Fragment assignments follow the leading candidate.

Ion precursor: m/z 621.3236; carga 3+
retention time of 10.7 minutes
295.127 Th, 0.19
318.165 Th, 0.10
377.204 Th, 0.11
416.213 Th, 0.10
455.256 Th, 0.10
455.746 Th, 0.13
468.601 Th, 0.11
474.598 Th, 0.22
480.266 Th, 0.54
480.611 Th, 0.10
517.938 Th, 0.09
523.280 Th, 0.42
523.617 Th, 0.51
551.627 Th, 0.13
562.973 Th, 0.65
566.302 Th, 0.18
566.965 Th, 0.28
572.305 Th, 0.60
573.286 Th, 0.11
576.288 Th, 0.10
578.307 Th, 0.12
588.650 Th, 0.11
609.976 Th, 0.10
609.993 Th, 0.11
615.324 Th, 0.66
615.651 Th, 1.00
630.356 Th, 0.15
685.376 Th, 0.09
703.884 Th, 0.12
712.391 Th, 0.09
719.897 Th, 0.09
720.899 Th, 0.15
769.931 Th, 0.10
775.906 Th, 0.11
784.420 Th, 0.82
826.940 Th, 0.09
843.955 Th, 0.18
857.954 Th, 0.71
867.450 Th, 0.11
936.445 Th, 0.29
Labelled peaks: y_2 +FE 295.13 | y_7 936.45 | y_14^2 867.45 | b_12^2 719.90 | b_13^2 +E 784.42 | b_14^2 +F 857.95 | b_5-NH3 566.30 | b_13-NH3^2 775.91 | prec-H2O^3 615.32 | prec-NH3^3 615.65
Suggested sequence: QIRQGNTKQRIDEFE (prob. 90%)
Monoisotopic mass: 1860.9442 Da | Intensity explained: 42% | Bonds covered: 5 of 14 | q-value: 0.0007 | Neutral mass: 1860.949 Da | Stretches of unproven order: I2-K8, Q9-D12

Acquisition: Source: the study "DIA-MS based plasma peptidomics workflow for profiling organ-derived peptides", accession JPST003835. In terms of species, the sample is from Mus musculus. Recorded for this sample: material: kidney; extract: endogenous peptide extract. No protease was added before measurement. Instrument | timsTOF HT.